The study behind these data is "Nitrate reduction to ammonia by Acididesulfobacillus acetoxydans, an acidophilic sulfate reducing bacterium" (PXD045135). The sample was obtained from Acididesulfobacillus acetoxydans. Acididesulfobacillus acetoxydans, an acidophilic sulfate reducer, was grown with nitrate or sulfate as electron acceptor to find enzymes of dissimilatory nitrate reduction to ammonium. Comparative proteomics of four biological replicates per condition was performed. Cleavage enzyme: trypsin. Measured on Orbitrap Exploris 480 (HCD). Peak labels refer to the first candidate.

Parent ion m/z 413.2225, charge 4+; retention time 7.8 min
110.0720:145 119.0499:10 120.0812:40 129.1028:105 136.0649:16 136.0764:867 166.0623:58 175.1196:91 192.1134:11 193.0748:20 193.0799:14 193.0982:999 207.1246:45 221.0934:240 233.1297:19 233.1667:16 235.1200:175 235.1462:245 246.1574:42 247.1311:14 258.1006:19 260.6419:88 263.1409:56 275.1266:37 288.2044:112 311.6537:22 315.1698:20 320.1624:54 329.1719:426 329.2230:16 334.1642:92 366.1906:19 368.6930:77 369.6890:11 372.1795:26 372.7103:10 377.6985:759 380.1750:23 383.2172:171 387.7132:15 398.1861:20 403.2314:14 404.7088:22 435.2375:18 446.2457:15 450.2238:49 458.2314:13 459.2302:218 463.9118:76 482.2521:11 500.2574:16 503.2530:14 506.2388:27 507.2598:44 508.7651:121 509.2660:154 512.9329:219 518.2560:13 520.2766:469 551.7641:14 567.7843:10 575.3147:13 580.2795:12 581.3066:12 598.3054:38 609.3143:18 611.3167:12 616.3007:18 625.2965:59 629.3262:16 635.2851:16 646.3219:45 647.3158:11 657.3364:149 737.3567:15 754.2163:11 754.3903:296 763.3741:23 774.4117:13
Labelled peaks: 120.0812 is immonium F, 175.1196 is y1, 233.1667 is a2, 288.2044 is y2, 387.7132 is y6 2+, 403.2314 is y3, 463.9118 is y11 3+, 512.9329 is y12 3+, 518.2560 is y4, 646.3219 is y5, 774.4117 is y6
Possible identities: {"IFSRDEKKQDDLR": "90%"}
Modified residues: none
Elemental formula: C70H116N22O24
Monoisotopic mass: 1648.8533 Da
Precursor error: +4.6 ppm
Intensity explained: 9%
Backbone bonds with an ion: 8 of 12
Taxon: Acididesulfobacillus acetoxydans
Neutral mass: 1648.861 Da
Further peaks fit a co-eluting peptide: GYVYPHHHAR [z=3] - 221.0934 is b2, 246.1574 is y2, 320.1624 is b3, 383.2172 is y3, 520.2766 is y4, 580.2795 is b5, 657.3364 is y5, 754.3903 is y6